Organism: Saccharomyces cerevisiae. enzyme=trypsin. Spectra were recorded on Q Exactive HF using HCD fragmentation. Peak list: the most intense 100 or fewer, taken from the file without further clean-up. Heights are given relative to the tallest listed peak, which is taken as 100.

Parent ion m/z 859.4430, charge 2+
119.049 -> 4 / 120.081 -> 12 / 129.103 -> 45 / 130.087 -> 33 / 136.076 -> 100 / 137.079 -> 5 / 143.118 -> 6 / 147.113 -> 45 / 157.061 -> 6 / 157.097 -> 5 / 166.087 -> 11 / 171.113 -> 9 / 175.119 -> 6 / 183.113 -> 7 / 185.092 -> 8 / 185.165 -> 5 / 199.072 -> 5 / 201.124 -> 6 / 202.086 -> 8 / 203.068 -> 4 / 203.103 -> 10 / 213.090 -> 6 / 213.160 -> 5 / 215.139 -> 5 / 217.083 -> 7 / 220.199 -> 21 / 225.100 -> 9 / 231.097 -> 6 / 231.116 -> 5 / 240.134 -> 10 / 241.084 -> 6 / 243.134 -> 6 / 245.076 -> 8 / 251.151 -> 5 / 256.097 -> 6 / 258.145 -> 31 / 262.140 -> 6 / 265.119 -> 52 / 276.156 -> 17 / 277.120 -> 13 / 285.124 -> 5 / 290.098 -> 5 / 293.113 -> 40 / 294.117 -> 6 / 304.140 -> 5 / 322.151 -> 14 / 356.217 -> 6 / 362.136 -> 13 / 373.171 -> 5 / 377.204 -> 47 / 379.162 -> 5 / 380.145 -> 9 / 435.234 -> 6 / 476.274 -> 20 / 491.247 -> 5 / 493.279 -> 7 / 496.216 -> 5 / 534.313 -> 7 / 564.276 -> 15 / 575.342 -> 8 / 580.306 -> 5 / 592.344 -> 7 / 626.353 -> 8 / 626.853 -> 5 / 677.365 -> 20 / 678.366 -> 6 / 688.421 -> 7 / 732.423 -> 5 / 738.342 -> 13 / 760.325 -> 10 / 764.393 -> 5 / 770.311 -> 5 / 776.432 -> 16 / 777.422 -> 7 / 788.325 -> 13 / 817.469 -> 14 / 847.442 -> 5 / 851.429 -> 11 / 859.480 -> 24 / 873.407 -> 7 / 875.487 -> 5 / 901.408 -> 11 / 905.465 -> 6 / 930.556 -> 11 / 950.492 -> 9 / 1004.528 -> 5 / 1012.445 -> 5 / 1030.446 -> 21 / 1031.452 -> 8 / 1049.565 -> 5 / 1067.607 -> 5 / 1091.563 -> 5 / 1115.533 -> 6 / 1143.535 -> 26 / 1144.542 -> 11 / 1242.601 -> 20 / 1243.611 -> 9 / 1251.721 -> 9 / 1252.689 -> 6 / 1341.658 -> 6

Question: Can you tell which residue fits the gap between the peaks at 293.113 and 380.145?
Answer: For a gap of 87.032, the match is serine (S), with residue mass 87.032.

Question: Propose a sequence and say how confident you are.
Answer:
1) YESSPSHIELVVTEK (firm)

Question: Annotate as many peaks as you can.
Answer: 147.113: y1 +K, 276.156: y2 +E, 377.204: y3 +T, 476.274: y4 +V, 575.342: y5 +V, 688.421: y6 +L, 817.469: y7 +E, 930.556: y8 +I, 1067.607: y9 +H, 534.313: y9^2, 626.353: y11^2 +PS, 293.113: b2 +YE, 380.145: b3 +S, 788.325: b7, 901.408: b8 +I, 1030.446: b9 +E, 1143.535: b10 +L, 1242.601: b11 +V, 1341.658: b12 +V, 129.103: y1-18, 130.087: y1-17, 258.145: y2-18, 362.136: b3-18, 770.311: b7-18, 1012.445: b9-18, 265.119: a2, 760.325: a7, 873.407: a8, 1115.533: a10, 157.097: SP-28 internal, 183.113: VT-18 internal, 185.092: SP internal, 185.165: LV-28 internal, 199.072: ES-18 internal, 201.124: VT internal, 203.103: TE-28 internal, 213.090: TE-18 internal, 213.160: LV internal, 215.139: IE-28 internal, 217.083: ES internal, 225.100: SH internal, 231.097: TE internal, 243.134: IE internal, 251.151: HI internal, 304.140: PSH-18 internal, 322.151: PSH internal, 356.217: IEL internal, 435.234: PSHI internal, 493.279: HIEL internal, 564.276: PSHIE internal, 677.365: PSHIEL internal, 136.076: immonium Y, 137.079: immonium Y+i, 294.117: b2+i, 626.853: y11^2+i, 678.366: PSHIEL internal+i, 1031.452: b9+i, 1144.542: b10+i, 1243.611: b11+i

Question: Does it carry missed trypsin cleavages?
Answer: None present.

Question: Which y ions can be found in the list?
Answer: y1, y2, y3, y4, y5, y6, y7, y8, y9 and y11.

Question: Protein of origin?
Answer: Large ribosomal subunit protein uL22A (RPL17A, P05740), residues 139 to 153 (other genes whose proteins hold it: 1).

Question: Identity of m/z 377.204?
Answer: m/z 377.204 represents y3, namely the last 3 residues (TEK), charge 1+.